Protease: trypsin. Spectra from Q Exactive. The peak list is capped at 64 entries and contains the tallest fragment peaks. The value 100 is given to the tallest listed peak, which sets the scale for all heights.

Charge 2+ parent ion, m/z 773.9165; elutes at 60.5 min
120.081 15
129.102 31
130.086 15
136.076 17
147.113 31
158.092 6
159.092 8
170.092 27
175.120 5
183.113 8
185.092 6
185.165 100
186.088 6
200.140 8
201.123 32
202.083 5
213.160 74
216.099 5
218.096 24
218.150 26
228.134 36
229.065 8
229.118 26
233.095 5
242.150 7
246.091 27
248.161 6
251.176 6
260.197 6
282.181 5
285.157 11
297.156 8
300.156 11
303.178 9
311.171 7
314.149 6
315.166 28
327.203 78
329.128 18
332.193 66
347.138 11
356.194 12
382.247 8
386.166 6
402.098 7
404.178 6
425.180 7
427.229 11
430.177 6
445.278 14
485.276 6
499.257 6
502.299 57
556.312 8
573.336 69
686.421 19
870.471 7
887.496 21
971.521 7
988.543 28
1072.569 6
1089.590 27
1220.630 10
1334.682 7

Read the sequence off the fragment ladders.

With a charge of 2+, the precursor at m/z 773.9165 amounts to 1545.818 Da as a neutral molecule.

With water plus a proton (19.018) as the starting point, the y ladder from the C-terminus reads:
y1 147.113: +128.095 = K
y2 218.150: +71.037 = A
y3 332.193: +114.043 = N
y4 445.278: +113.085 = L/I
y5 502.299: +57.021 = G
y6 573.336: +71.037 = A
y7 686.421: +113.085 = L/I
y9 887.496: +201.075 = a gap that may be N + S (this step gives no order)
y10 988.543: +101.047 = T
y11 1089.590: +101.047 = T
y12 1220.630: +131.040 = M
y13 1334.682: +114.052 = N
From the final y ion to the full peptide (MH+): 212.14 = a gap that may be L/I + V (this step gives no order)

The b ions, taken from the N-terminus, build up from a proton (1.007):
b2 213.160: +212.153 = a gap that may be L/I + V (this step gives no order)
b3 327.203: +114.043 = N

Reading, N- to C-terminus: [212.153]NMTT[201.075]LAGLNAK (unresolved stretches are given as masses). L = Leu or Ile.

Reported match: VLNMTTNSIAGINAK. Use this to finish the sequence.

212.153: VL, 212.152 by calculation
201.075: NS, 201.075 by calculation
Whole peptide: calculated 1545.818 Da, measured 1545.818.

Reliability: 0.99
Ion assignments: y1-H2O (129.102), y1-NH3 (130.086), y1 (147.113), int NA-CO (158.092), a2 (185.165), int NA (186.088), y2-H2O (200.140), y2-NH3 (201.123), int NS (202.083), b2 (213.160), int TN (216.099), int NM-CO (218.096), y2 (218.150), int LN (228.134), int MT (233.095), int IAG (242.150), int NM (246.091), int GIN (285.157), y3-NH3 (315.166), b3 (327.203), int NMT-H2O (329.128), y3 (332.193), int NMT (347.138), int AGIN (356.194), int TTNS (404.178), y4 (445.278), y5-NH3 (485.276), y5 (502.299), y6-NH3 (556.312), y6 (573.336), y7 (686.421), y9-NH3 (870.471), y9 (887.496), y10-NH3 (971.521), y10 (988.543), y11-NH3 (1072.569), y11 (1089.590), y12 (1220.630), y13 (1334.682)